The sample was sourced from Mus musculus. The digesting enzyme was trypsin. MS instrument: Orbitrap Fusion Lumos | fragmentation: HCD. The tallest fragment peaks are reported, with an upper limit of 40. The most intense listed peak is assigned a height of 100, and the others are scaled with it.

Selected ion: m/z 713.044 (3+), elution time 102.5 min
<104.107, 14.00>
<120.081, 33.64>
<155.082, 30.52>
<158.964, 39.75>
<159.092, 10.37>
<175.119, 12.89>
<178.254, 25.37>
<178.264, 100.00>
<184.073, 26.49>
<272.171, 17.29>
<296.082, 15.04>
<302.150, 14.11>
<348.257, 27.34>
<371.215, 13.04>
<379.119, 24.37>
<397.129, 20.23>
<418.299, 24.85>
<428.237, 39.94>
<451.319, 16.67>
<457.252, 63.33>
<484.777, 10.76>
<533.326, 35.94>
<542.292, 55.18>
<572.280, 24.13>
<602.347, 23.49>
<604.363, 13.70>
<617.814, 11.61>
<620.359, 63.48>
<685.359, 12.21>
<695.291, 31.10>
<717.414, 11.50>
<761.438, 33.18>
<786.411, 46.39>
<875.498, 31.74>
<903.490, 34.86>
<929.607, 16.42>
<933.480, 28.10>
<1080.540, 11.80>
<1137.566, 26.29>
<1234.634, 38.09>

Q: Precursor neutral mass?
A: From (m/z − 1.00728) × 3 we get 2136.110 Da.

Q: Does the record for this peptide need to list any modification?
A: Yes, a TMTpro tag on the N-terminus.

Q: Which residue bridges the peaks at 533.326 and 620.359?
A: The residue mass of serine (S) is 87.032, which matches the gap of 87.033.

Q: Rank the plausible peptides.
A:
* [TMTpro]-LDSPWPGFFTLDGQPR, confident

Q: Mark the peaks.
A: 620.359 = b3, 457.252 = y4, 786.411 = y7, 1234.634 = y11, 533.326 = b2, 903.490 = b5, 120.081 = F immonium, 875.498 = a5, 155.082 = internal-PG, 933.480 = y8, 1137.566 = y10, 418.299 = b1, 572.280 = y5, 602.347 = b3-H2O, 272.171 = y2, 302.150 = internal-PGF, 175.119 = y1, 685.359 = y6, 1080.540 = y9, 617.814 = y11 2+, 717.414 = b4, 159.092 = W immonium

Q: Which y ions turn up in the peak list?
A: y1, y2, y4, y5, y6, y7, y8, y9, y10 and y11.

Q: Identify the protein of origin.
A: 2-oxoglutarate dehydrogenase complex component E1 (Ogdh, Q60597), residues 585 to 600.

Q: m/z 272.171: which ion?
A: What appears at m/z 272.171 is y2, namely the last 2 residues (PR), charge 1+.

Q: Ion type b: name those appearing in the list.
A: b1, b2, b3, b4 and b5.